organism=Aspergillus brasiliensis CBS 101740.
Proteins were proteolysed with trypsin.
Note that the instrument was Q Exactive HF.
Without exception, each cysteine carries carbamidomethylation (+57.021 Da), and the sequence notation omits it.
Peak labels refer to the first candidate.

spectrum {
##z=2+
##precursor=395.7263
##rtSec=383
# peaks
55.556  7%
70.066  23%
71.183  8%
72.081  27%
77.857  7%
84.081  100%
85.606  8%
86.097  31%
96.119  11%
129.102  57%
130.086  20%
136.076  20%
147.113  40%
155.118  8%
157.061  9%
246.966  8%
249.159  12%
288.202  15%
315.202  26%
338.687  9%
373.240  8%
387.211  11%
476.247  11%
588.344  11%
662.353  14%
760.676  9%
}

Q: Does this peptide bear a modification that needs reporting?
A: No.

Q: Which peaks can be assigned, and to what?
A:
* 70.066 = immonium P
* 84.081 = immonium K-NH3
* 129.102 = y1-H2O+
* 130.086 = y1-NH3+
* 147.113 = y1+
* 315.202 = y3+
* 387.211 = p-NH3++
* 476.247 = b4+
* 662.353 = y6+

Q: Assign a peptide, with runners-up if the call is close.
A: KAEFPAK
Est. probability: 0.90
Runners-up: none

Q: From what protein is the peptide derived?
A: Uncharacterized protein (ASPBRDRAFT_341015, A0A1L9U753), residues 861 to 867.

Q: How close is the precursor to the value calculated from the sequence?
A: Taking 395.7265 as the calculated m/z, the error equals -0.6 ppm.